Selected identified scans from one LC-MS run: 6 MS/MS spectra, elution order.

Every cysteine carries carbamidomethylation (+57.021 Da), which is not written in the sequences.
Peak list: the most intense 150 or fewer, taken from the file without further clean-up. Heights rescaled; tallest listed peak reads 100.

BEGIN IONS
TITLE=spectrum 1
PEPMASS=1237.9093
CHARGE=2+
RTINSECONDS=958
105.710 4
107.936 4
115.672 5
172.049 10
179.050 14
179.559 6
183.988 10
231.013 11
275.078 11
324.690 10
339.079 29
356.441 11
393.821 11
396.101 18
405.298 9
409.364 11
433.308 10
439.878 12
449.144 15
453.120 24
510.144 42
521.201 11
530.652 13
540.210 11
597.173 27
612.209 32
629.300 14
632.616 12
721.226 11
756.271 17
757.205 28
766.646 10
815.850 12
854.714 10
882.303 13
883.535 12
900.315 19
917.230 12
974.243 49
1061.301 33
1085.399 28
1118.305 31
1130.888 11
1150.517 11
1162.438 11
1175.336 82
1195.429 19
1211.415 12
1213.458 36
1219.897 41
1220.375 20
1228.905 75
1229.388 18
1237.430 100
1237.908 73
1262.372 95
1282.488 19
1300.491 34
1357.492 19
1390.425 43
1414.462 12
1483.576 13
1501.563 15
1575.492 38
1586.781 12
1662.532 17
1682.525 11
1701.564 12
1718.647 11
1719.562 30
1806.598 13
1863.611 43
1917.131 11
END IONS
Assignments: 179.050 -> y1 +C; 339.079 -> y2 +C; 396.101 -> y3 +G; 453.120 -> y4 +G; 510.144 -> y5 +G; 597.173 -> y6 +S; 757.205 -> y7 +C; 917.230 -> y8 +C; 974.243 -> y9 +G; 1061.301 -> y10 +S; 1118.305 -> y11 +G; 1175.336 -> y12 +G; 1262.372 -> y13 +S; 1390.425 -> y14 +Q; 1575.492 -> y16 +GQ; 1662.532 -> y17 +S; 1719.562 -> y18 +G; 1806.598 -> y19 +S; 1863.611 -> y20 +G; 449.144 -> b4; 612.209 -> b5 +Y; 756.271 -> b7 +GS; 900.315 -> b9 +GS; 1085.399 -> b11 +GQ; 1213.458 -> b12 +Q; 1300.491 -> b13 +S; 1357.492 -> b14 +G; 1501.563 -> b16 +GS; 1718.647 -> b18 +GC; 882.303 -> b9-H2O; 1195.429 -> b12-H2O; 1282.488 -> b13-H2O; 1483.576 -> b16-H2O; 1701.564 -> b18-NH3; 1228.905 -> precursor-H2O 2+; 1229.388 -> precursor-NH3 2+; 1237.908 -> precursor 2+
Candidate: SSNCYGSGSGQQSGGSGCCSGGGCC, 0.99

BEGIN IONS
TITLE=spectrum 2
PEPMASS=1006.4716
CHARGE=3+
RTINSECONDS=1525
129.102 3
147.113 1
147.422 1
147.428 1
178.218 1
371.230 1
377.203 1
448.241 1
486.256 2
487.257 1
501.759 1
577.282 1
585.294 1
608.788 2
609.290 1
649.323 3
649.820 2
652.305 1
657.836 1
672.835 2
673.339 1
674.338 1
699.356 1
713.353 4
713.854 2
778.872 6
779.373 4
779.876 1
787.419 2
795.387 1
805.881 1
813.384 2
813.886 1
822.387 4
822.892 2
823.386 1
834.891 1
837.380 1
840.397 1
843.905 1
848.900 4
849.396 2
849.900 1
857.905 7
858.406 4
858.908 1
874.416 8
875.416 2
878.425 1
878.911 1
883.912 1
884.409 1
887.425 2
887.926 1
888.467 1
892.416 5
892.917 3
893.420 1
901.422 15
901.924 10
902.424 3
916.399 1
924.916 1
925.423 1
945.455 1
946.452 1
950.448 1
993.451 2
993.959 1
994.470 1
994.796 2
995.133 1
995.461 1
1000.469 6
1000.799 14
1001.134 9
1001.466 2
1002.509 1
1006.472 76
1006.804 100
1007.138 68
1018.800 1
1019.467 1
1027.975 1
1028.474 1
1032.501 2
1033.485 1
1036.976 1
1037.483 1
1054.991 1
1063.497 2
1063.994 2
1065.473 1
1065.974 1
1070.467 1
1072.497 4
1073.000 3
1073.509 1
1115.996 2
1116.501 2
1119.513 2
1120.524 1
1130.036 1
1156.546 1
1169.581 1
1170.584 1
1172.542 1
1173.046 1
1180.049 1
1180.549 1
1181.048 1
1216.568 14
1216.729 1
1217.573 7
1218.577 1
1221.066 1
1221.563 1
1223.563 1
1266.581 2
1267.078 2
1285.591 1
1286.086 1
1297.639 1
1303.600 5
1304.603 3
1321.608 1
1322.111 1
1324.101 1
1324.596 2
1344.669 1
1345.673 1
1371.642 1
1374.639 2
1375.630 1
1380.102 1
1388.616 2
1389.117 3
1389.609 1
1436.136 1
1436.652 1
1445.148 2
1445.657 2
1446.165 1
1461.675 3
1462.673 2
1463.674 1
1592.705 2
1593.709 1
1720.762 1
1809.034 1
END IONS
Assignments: 147.113 -> y1 +K; 377.203 -> y3 +TE; 448.241 -> y4 +A; 577.282 -> y5 +E; 874.416 -> y8 +PAE; 945.455 -> y9 +A; 1119.513 -> y11 +SS; 1216.568 -> y12 +P; 608.788 -> y12 2+; 1303.600 -> y13 +S; 652.305 -> y13 2+; 1374.639 -> y14 +A; 1461.675 -> y15 +S; 1592.705 -> y16 +M; 1720.762 -> y17 +Q; 924.916 -> y18 2+ +Q; 1065.473 -> y21 2+ +GSH; 1115.996 -> y22 2+ +T; 1172.542 -> y23 2+ +I; 1266.581 -> y25 2+ +ST; 1324.101 -> y26 2+ +D; 1388.616 -> y27 2+ +E; 1445.148 -> y28 2+ +L; 371.230 -> b3 +KLE; 486.256 -> b4 +D; 787.419 -> b7 +STI; 888.467 -> b8 +T; 1169.581 -> b11 +GSH; 585.294 -> b11 2+; 1297.639 -> b12 +Q; 649.323 -> b12 2+; 713.353 -> b13 2+ +Q; 778.872 -> b14 2+ +M; 822.387 -> b15 2+ +S; 857.905 -> b16 2+ +A; 901.422 -> b17 2+ +S; 1036.976 -> b20 2+ +PSS; 1072.497 -> b21 2+ +A; 1156.546 -> b23 2+ +PA; 1221.066 -> b24 2+ +E; 1285.591 -> b25 2+ +E; 1371.642 -> b27 2+ +AT; 1436.136 -> b28 2+ +E; 129.102 -> y1-H2O; 916.399 -> y18-NH3 2+; 1380.102 -> y27-NH3 2+; 813.384 -> b15-H2O 2+; 848.900 -> b16-H2O 2+; 892.416 -> b17-H2O 2+; 1027.975 -> b20-H2O 2+; 1028.474 -> b20-NH3 2+; 1063.497 -> b21-H2O 2+; 1000.469 -> precursor-H2O 3+; 1000.799 -> precursor-NH3 3+; 1006.472 -> precursor 3+; 487.257 -> b4 isotope; 609.290 -> y12 2+ isotope; 649.820 -> b12 2+ isotope; 713.854 -> b13 2+ isotope; 779.373 -> b14 2+ isotope; 779.876 -> b14 2+ 2nd isotope; 813.886 -> b15-H2O 2+ isotope; 822.892 -> b15 2+ isotope; 823.386 -> b15 2+ 2nd isotope; 849.396 -> b16-H2O 2+ isotope; 849.900 -> b16-H2O 2+ 2nd isotope; 858.406 -> b16 2+ isotope; 858.908 -> b16 2+ 2nd isotope; 875.416 -> y8 isotope; 892.917 -> b17-H2O 2+ isotope; 893.420 -> b17-H2O 2+ 2nd isotope; 901.924 -> b17 2+ isotope; 902.424 -> b17 2+ 2nd isotope; 925.423 -> y18 2+ isotope; 946.452 -> y9 isotope; 1001.134 -> precursor-NH3 3+ isotope; 1001.466 -> precursor-NH3 3+ 2nd isotope; 1006.804 -> precursor 3+ isotope; 1007.138 -> precursor 3+ 2nd isotope; 1037.483 -> b20 2+ isotope; 1063.994 -> b21-H2O 2+ isotope; 1065.974 -> y21 2+ isotope; 1073.000 -> b21 2+ isotope; 1073.509 -> b21 2+ 2nd isotope; 1116.501 -> y22 2+ isotope; 1120.524 -> y11 isotope; 1170.584 -> b11 isotope; 1173.046 -> y23 2+ isotope; 1217.573 -> y12 isotope; 1218.577 -> y12 2nd isotope; 1221.563 -> b24 2+ isotope; 1267.078 -> y25 2+ isotope; 1286.086 -> b25 2+ isotope; 1304.603 -> y13 isotope; 1324.596 -> y26 2+ isotope; 1389.117 -> y27 2+ isotope; 1389.609 -> y27 2+ 2nd isotope; 1445.657 -> y28 2+ isotope; 1446.165 -> y28 2+ 2nd isotope; 1462.673 -> y15 isotope; 1463.674 -> y15 2nd isotope; 1593.709 -> y16 isotope
Candidate: KLEDSTITGSHQQMSASPSSAPAEEATEK, 0.99

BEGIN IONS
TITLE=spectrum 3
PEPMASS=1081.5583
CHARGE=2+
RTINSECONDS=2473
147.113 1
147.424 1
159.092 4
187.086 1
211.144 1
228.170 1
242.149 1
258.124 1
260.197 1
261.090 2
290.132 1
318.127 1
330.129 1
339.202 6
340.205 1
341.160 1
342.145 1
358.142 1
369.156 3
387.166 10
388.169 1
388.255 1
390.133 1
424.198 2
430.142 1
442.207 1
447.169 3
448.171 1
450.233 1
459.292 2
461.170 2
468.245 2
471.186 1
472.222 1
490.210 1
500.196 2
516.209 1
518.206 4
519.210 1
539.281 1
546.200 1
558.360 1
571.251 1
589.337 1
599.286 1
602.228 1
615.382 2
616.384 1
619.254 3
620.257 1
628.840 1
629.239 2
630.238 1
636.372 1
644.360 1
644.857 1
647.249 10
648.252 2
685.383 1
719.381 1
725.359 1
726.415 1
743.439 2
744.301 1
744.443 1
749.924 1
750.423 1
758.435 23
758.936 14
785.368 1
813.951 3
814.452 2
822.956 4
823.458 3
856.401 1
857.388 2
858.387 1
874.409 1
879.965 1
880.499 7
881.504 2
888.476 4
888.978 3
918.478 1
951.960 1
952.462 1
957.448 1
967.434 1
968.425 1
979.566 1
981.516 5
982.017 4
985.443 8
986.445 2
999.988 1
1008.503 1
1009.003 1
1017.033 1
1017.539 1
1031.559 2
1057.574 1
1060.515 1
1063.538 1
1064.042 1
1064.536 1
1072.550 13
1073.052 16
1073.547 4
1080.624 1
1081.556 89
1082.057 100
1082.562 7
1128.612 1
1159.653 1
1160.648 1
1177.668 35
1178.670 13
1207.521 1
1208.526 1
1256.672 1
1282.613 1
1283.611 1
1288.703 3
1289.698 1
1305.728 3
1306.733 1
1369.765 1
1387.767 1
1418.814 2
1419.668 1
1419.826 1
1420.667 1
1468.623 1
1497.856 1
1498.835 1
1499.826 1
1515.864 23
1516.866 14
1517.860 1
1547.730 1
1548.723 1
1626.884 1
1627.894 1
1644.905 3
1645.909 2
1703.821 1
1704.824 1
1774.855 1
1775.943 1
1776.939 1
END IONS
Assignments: 147.113 -> y1 +K; 260.197 -> y2 +L; 388.255 -> y3 +Q; 459.292 -> y4 +A; 558.360 -> y5 +V; 615.382 -> y6 +G; 743.439 -> y7 +Q; 880.499 -> y8 +H; 979.566 -> y9 +V; 1177.668 -> y11 +PT; 589.337 -> y11 2+; 1305.728 -> y12 +Q; 1418.814 -> y13 +L; 1515.864 -> y14 +P; 758.435 -> y14 2+; 1644.905 -> y15 +E; 822.956 -> y15 2+; 1775.943 -> y16 +M; 888.476 -> y16 2+; 981.516 -> y17 2+ +W; 1017.033 -> y18 2+ +A; 387.166 -> b3 +EAW; 518.206 -> b4 +M; 647.249 -> b5 +E; 744.301 -> b6 +P; 857.388 -> b7 +L; 985.443 -> b8 +Q; 1282.613 -> b11 +PTV; 1419.668 -> b12 +H; 1547.730 -> b13 +Q; 1703.821 -> b15 +GV; 1774.855 -> b16 +A; 951.960 -> b17 2+ +Q; 1008.503 -> b18 2+ +L; 726.415 -> y7-NH3; 1159.653 -> y11-H2O; 1160.648 -> y11-NH3; 1288.703 -> y12-NH3; 644.360 -> y12-H2O 2+; 644.857 -> y12-NH3 2+; 1497.856 -> y14-H2O; 1498.835 -> y14-NH3; 749.924 -> y14-NH3 2+; 1626.884 -> y15-H2O; 813.951 -> y15-H2O 2+; 879.965 -> y16-NH3 2+; 369.156 -> b3-H2O; 500.196 -> b4-H2O; 629.239 -> b5-H2O; 967.434 -> b8-H2O; 968.425 -> b8-NH3; 999.988 -> b18-NH3 2+; 490.210 -> a4; 619.254 -> a5; 957.448 -> a8; 1072.550 -> precursor-H2O 2+; 1081.556 -> precursor 2+; 211.144 -> internal PL; 242.149 -> internal LQ; 258.124 -> internal AW; 261.090 -> internal ME; 290.132 -> internal WM-CO; 318.127 -> internal WM; 339.202 -> internal PLQ; 358.142 -> internal MEP; 447.169 -> internal WME; 468.245 -> internal EPLQ; 636.372 -> internal PLQPTV; 159.092 -> immonium W; 340.205 -> internal PLQ isotope; 388.169 -> b3 isotope; 448.171 -> internal WME isotope; 519.210 -> b4 isotope; 616.384 -> y6 isotope; 620.257 -> a5 isotope; 630.238 -> b5-H2O isotope; 648.252 -> b5 isotope; 744.443 -> y7 isotope; 750.423 -> y14-NH3 2+ isotope; 758.936 -> y14 2+ isotope; 814.452 -> y15-H2O 2+ isotope; 823.458 -> y15 2+ isotope; 858.387 -> b7 isotope; 881.504 -> y8 isotope; 888.978 -> y16 2+ isotope; 952.462 -> b17 2+ isotope; 982.017 -> y17 2+ isotope; 986.445 -> b8 isotope; 1009.003 -> b18 2+ isotope; 1017.539 -> y18 2+ isotope; 1073.052 -> precursor-H2O 2+ isotope; 1073.547 -> precursor-H2O 2+ 2nd isotope; 1082.057 -> precursor 2+ isotope; 1082.562 -> precursor 2+ 2nd isotope; 1178.670 -> y11 isotope; 1283.611 -> b11 isotope; 1289.698 -> y12-NH3 isotope; 1306.733 -> y12 isotope; 1419.826 -> y13 isotope; 1420.667 -> b12 isotope; 1499.826 -> y14-NH3 isotope; 1516.866 -> y14 isotope; 1517.860 -> y14 2nd isotope; 1548.723 -> b13 isotope; 1627.894 -> y15-H2O isotope; 1645.909 -> y15 isotope; 1704.824 -> b15 isotope; 1776.939 -> y16 isotope
Candidate: EAWMEPLQPTVHQGVAQLK, 0.99

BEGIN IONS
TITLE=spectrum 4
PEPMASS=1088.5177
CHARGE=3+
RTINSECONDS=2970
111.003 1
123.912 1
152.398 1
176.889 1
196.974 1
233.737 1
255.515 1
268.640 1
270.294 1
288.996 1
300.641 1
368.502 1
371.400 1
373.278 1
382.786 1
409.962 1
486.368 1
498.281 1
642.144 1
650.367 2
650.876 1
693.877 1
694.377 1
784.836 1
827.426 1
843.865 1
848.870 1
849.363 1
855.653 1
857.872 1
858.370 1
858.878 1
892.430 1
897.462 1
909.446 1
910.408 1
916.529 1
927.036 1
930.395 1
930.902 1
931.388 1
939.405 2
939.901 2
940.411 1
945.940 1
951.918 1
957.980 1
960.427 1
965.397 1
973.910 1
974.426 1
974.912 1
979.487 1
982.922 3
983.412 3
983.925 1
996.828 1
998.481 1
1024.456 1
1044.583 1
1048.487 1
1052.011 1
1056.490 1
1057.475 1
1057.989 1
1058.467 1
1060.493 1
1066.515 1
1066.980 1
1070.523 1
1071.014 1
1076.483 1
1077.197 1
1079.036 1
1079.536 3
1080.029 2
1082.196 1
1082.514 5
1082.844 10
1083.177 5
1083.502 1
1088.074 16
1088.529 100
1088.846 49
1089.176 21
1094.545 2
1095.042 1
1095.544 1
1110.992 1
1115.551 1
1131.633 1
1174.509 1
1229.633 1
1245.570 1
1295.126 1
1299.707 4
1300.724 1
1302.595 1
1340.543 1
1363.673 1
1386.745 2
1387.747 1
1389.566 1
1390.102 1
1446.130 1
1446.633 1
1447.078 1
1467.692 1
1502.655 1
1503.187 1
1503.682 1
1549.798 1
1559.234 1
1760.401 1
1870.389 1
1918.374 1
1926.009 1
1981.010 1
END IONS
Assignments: 373.278 -> y3 +LIK; 486.368 -> y4 +I; 916.529 -> y8; 1044.583 -> y9 +Q; 1131.633 -> y10 +S; 1299.707 -> y12 +PA; 650.367 -> y12 2+; 1386.745 -> y13 +S; 693.877 -> y13 2+; 1549.798 -> y14 +Y; 1094.545 -> y19 2+; 1076.483 -> b9; 857.872 -> b14 2+; 939.405 -> b15 2+ +Y; 982.922 -> b16 2+ +S; 1066.980 -> b18 2+ +PA; 1174.509 -> b20 2+ +SQ; 1389.566 -> b24 2+; 1446.130 -> b25 2+ +I; 1502.655 -> b26 2+ +L; 1559.234 -> b27 2+ +I; 1058.467 -> b9-H2O; 1302.595 -> b11-H2O; 848.870 -> b14-H2O 2+; 930.395 -> b15-H2O 2+; 973.910 -> b16-H2O 2+; 1048.487 -> a9; 1082.514 -> precursor-H2O 3+; 694.377 -> y13 2+ isotope; 858.370 -> b14 2+ isotope; 858.878 -> b14 2+ 2nd isotope; 930.902 -> b15-H2O 2+ isotope; 939.901 -> b15 2+ isotope; 940.411 -> b15 2+ 2nd isotope; 1082.844 -> precursor-H2O 3+ isotope; 1083.177 -> precursor-H2O 3+ 2nd isotope; 1083.502 -> precursor-H2O 3+ 3rd isotope; 1095.042 -> y19 2+ isotope; 1095.544 -> y19 2+ 2nd isotope; 1387.747 -> y13 isotope; 1446.633 -> b25 2+ isotope
Candidate: EFFDHKNGTPFSCFYSPASQSEDVILIK, 0.90

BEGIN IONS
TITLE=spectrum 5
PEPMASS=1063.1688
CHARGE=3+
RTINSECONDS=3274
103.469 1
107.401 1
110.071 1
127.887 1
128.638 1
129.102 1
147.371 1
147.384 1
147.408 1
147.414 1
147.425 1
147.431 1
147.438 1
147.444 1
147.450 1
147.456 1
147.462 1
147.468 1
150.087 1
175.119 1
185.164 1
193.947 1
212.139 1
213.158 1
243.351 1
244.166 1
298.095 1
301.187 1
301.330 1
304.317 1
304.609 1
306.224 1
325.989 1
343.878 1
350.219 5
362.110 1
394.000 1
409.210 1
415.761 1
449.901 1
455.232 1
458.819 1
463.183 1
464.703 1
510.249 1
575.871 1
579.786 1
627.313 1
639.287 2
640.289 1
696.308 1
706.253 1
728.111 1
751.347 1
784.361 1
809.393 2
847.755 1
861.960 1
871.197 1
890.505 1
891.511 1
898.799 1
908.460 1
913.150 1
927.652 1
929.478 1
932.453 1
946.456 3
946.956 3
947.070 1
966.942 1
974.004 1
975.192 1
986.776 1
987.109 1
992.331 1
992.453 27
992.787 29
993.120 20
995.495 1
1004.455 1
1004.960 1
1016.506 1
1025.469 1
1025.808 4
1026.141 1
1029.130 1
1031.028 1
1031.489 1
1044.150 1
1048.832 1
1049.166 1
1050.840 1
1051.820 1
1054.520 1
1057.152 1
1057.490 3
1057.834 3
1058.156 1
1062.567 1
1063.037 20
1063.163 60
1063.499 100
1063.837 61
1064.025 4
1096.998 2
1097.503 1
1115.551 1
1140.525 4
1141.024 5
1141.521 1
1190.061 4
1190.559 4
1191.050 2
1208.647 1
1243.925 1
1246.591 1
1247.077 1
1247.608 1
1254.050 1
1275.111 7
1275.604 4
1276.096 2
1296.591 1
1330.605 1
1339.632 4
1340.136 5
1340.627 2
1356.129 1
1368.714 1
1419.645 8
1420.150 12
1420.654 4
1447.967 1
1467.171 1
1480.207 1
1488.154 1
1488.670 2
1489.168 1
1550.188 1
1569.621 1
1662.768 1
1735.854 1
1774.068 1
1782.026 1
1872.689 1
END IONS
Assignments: 244.166 -> y2 +PK; 301.187 -> y3 +G; 751.347 -> y13 2+; 946.456 -> y16 2+ +NLY; 1096.998 -> y18 2+ +WD; 1140.525 -> y19 2+ +S; 1190.061 -> y20 2+ +V; 1246.591 -> y21 2+ +I; 1275.111 -> y22 2+ +G; 1339.632 -> y23 2+ +E; 1419.645 -> y24 2+ +C; 1488.154 -> y25 2+ +H; 992.453 -> y25 3+; 1025.469 -> y26 3+ +V; 213.158 -> b2 +IV; 350.219 -> b3 +H; 510.249 -> b4 +C; 639.287 -> b5 +E; 696.308 -> b6 +G; 809.393 -> b7 +I; 908.460 -> b8 +V; 995.495 -> b9 +S; 1296.591 -> b11 +WD; 129.102 -> y1-H2O; 1330.605 -> y23-H2O 2+; 185.164 -> a2; 1057.152 -> precursor-H2O 3+; 1063.163 -> precursor 3+; 110.071 -> immonium H; 640.289 -> b5 isotope; 946.956 -> y16 2+ isotope; 992.787 -> y25 3+ isotope; 993.120 -> y25 3+ 2nd isotope; 1025.808 -> y26 3+ isotope; 1026.141 -> y26 3+ 2nd isotope; 1057.490 -> precursor-H2O 3+ isotope; 1057.834 -> precursor-H2O 3+ 2nd isotope; 1063.499 -> precursor 3+ isotope; 1063.837 -> precursor 3+ 2nd isotope; 1097.503 -> y18 2+ isotope; 1141.024 -> y19 2+ isotope; 1141.521 -> y19 2+ 2nd isotope; 1190.559 -> y20 2+ isotope; 1275.604 -> y22 2+ isotope; 1276.096 -> y22 2+ 2nd isotope; 1340.136 -> y23 2+ isotope; 1340.627 -> y23 2+ 2nd isotope; 1420.150 -> y24 2+ isotope; 1420.654 -> y24 2+ 2nd isotope
Candidate: IVHCEGIVSWDNLYREYNTMASTFGPK, 0.90

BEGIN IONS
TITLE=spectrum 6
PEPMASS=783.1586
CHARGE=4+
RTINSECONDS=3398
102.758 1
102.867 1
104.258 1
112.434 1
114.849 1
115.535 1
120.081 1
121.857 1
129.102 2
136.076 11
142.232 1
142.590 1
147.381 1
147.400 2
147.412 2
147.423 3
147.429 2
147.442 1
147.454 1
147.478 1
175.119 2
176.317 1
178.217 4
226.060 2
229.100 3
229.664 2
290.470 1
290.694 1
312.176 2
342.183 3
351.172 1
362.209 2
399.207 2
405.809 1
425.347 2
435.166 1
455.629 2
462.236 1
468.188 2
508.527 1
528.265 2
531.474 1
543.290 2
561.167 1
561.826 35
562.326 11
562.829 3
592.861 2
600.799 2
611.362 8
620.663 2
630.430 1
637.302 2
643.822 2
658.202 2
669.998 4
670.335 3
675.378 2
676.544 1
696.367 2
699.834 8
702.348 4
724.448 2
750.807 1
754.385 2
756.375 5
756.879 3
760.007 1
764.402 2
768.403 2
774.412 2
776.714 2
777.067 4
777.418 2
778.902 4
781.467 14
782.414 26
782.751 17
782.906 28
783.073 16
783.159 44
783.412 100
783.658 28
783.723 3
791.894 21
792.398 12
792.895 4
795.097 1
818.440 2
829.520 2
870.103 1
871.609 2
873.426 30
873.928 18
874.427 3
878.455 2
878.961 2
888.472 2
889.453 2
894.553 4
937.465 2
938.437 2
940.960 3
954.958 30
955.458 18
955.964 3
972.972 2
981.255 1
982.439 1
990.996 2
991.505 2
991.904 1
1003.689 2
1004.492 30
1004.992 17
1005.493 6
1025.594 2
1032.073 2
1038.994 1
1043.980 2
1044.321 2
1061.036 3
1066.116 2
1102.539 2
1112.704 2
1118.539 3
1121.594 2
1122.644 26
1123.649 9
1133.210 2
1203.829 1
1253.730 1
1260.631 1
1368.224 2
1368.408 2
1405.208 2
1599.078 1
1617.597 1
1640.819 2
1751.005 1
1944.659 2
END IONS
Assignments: 175.119 -> y1 +R; 312.176 -> y2 +H; 611.362 -> y5 +SIV; 724.448 -> y6 +L; 781.467 -> y7 +G; 894.553 -> y8 +I; 1025.594 -> y9 +M; 1122.644 -> y10 +P; 561.826 -> y10 2+; 699.834 -> b13 2+; 756.375 -> b14 2+ +L; 791.894 -> b15 2+ +A; 528.265 -> b15 3+; 873.426 -> b16 2+ +Y; 954.958 -> b17 2+ +Y; 1004.492 -> b18 2+ +V; 669.998 -> b18 3+; 702.348 -> b19 3+ +P; 1118.539 -> b20 2+ +M; 778.902 -> precursor-NH3 4+; 783.159 -> precursor 4+; 229.100 -> internal PM; 342.183 -> internal PMI; 399.207 -> internal PMIG; 136.076 -> immonium Y; 562.326 -> y10 2+ isotope; 562.829 -> y10 2+ 2nd isotope; 670.335 -> b18 3+ isotope; 756.879 -> b14 2+ isotope; 783.412 -> precursor 4+ isotope; 783.658 -> precursor 4+ 2nd isotope; 792.398 -> b15 2+ isotope; 792.895 -> b15 2+ 2nd isotope; 873.928 -> b16 2+ isotope; 874.427 -> b16 2+ 2nd isotope; 955.458 -> b17 2+ isotope; 955.964 -> b17 2+ 2nd isotope; 1004.992 -> b18 2+ isotope; 1005.493 -> b18 2+ 2nd isotope; 1123.649 -> y10 isotope
Candidate: KALNTCGSHVCAVLAYYVPMIGLSIVHR, 0.90

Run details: The sample: run type: standard. Fragmentation used: HCD. No biological sample was used; the peptides were synthesised.